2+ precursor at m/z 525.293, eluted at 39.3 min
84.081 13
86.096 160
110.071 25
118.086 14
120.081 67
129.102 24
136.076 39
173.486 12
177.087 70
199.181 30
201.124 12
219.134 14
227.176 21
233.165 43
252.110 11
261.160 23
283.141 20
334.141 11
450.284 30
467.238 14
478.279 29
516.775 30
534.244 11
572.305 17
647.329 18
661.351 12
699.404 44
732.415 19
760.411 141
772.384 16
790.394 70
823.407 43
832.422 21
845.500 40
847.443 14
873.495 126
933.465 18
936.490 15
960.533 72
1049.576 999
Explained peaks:
  177.087 y2 +SA
  572.305 y6
  823.407 y8 +NH
  936.490 y9 +L
  227.176 b2 +IL
  478.279 b4 +NH
  760.411 b7 +PGQ
  873.495 b8 +I
  960.533 b9 +S
  199.181 a2
  450.284 a4
  732.415 a7
  845.500 a8
  516.775 p-NH3^2
  1049.576 p
  283.141 internal PGQ
  86.096 immonium L/I
  110.071 immonium H
Call: ILNHPGQISA
Est. probability: 99%
PTMs: none; Calculated mass: 1048.5665 Da; Share of listed intensity explained: 78%; Precursor neutral mass: 1048.571 Da; Stretches of unproven order: N3-H4, P5-Q7
Likely interfering peptide: FLEKEGQTV, 2+, precursor 525.78. Ions: y1 118.086, y2 219.134, b2 261.160, y6 661.351, y7 790.394, b7 832.422, b8 933.465

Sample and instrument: Taxon: Homo sapiens. Experimental condition: run type: fraction series; strain: SK-N-MC expressing HLA-A*02:01; material: cells; health: Ewing sarcoma; treatment: untreated; extract: HLA class I peptides (bb7.2 immunoprecipitation); fraction: 3. Undigested sample; no protease applied. Instrument = Orbitrap Fusion.